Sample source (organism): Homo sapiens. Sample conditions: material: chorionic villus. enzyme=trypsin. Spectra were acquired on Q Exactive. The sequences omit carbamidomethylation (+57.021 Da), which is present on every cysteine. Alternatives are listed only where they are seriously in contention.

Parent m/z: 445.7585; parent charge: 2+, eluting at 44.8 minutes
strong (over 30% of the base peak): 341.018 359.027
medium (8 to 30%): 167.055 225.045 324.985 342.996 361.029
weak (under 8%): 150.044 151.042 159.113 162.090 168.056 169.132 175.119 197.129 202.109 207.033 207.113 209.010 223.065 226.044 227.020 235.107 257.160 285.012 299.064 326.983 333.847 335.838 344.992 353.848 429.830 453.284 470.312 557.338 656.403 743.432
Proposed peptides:
- FSVSPVVR - good
PTMs: none
Formula: C41H67N11O11
Protein match: Elongation factor 2 (EEF2, P13639)
Protein's organism: Homo sapiens
Stretches of unproven order: P5-V7
Assignments:
175.119	y1
207.113	a2
235.107	b2
257.160	y2-NH3
453.284	y4-NH3
470.312	y4
557.338	y5
656.403	y6
743.432	y7